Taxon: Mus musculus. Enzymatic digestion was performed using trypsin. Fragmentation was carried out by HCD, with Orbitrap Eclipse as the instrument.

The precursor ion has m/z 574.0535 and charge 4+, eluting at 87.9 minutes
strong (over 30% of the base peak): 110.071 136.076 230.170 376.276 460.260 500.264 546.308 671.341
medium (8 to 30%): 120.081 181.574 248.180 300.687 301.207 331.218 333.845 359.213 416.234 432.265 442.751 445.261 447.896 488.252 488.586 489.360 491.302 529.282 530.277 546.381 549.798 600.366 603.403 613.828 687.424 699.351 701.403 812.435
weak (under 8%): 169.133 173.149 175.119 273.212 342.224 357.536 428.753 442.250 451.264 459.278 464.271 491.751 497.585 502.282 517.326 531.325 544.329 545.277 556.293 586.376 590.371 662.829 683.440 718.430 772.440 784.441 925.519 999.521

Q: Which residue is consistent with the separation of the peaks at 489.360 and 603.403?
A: The spacing comes out at 114.043. That corresponds to asparagine (N), residue mass 114.043.

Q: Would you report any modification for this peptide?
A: Yes, it carries a TMT 6/10/11-plex tag on the N-terminus and a TMT 6/10/11-plex tag on K15.

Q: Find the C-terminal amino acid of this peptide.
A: It is lysine (K).

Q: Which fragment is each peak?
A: [(110.071, "Imm-H"), (120.081, "Imm-F"), (136.076, "Imm-Y"), (230.170, "whole tag"), (300.687, "b3^2"), (333.845, "b6^3"), (376.276, "y1"), (442.751, "b5^2"), (447.896, "b9^3"), (489.360, "y2"), (491.751, "b6-NH3^2"), (500.264, "b6^2"), (549.798, "b7^2"), (586.376, "y3-NH3"), (600.366, "b3"), (603.403, "y3"), (613.828, "b8^2"), (662.829, "b9-NH3^2"), (671.341, "b9^2"), (701.403, "y4-NH3"), (718.430, "y4"), (772.440, "y5-NH3"), (999.521, "b6")]

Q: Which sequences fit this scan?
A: [TMT6plex]-RVDFHDVQDYADNIK[TMT6plex]
Reliability: 0.99

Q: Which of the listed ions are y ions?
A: y1, y2, y3 and y4.

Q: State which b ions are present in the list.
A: b3, b5, b6, b7, b8 and b9.

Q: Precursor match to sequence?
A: The m/z calculates to 574.0549, so the error is -2.4 ppm.

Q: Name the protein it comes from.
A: Ras-related protein Rab-24 (Rab24, P35290), residues 133 to 147.